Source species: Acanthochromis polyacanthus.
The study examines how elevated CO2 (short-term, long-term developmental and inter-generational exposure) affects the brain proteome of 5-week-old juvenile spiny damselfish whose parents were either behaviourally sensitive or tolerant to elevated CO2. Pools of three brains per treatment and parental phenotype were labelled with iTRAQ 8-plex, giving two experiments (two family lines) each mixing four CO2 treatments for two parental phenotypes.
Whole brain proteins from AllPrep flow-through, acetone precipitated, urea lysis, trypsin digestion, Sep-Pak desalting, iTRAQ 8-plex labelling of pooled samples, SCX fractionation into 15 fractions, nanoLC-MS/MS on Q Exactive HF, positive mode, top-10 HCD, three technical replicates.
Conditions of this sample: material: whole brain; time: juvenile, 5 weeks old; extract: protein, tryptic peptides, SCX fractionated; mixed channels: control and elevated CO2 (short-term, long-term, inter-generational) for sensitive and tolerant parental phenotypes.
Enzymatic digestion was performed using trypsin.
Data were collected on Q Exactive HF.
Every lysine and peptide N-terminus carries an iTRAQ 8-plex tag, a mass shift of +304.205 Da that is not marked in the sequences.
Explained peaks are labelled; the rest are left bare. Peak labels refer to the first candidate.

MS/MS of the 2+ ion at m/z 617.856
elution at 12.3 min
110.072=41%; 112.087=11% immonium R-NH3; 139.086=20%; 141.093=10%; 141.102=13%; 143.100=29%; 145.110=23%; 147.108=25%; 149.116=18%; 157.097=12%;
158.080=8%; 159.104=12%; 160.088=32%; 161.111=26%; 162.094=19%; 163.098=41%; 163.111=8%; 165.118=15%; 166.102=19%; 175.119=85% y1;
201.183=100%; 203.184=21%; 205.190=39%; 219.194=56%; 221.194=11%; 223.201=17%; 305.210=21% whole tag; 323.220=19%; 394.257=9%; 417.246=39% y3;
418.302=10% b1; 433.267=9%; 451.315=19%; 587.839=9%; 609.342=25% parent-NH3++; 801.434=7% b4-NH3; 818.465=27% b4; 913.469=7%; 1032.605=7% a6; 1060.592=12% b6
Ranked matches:
#1 LERDLER, low, 45%
#2 LREDLER, very low, 15%